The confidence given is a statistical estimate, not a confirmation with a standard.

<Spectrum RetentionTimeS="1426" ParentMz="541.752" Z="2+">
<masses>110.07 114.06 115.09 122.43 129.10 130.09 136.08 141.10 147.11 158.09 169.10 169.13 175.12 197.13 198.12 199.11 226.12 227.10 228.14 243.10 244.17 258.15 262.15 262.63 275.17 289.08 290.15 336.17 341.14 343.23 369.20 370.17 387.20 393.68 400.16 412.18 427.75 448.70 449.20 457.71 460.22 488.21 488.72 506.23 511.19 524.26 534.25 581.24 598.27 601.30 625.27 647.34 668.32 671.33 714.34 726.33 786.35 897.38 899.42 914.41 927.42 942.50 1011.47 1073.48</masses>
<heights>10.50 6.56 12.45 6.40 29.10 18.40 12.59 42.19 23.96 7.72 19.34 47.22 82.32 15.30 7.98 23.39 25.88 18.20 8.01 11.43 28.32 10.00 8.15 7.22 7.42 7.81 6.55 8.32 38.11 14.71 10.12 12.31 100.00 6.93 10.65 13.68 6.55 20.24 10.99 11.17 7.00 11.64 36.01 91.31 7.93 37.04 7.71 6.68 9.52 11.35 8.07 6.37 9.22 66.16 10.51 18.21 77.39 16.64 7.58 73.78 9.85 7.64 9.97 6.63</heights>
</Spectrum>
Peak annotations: [(110.07, "imm(H)"), (141.10, "a2"), (158.09, "y1-17"), (169.10, "b2"), (175.12, "y1"), (198.12, "internal-PQ-28"), (226.12, "internal-PQ"), (262.63, "y4(2+)"), (290.15, "y2"), (336.17, "y5(2+)"), (341.14, "internal-PQD"), (370.17, "y3-17"), (387.20, "y3"), (393.68, "y6(2+)"), (400.16, "internal-DFH"), (412.18, "b4"), (448.70, "y7-18(2+)"), (449.20, "y7-17(2+)"), (457.71, "y7(2+)"), (488.21, "internal-PQDF"), (506.23, "y8(2+)"), (524.26, "y4"), (625.27, "internal-PQDFH"), (671.33, "y5"), (786.35, "y6"), (897.38, "y7-17"), (914.41, "y7"), (1011.47, "y8")]
Best hit: APQDFHPDR (secure)
Explained intensity: 63%; Source protein: Filamin-A (FLNA, P21333); Residues: 666-674; Taxon: Homo sapiens

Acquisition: Species sampled: Homo sapiens. Recorded for this sample: clinical group: histologically normal; time: adult; material: colon; extract: basic reversed-phase peptide fractionation; method: basic reversed-phase fractionation, LTQ Orbitrap Elite; fraction: 13. The experiment used HCD for fragmentation.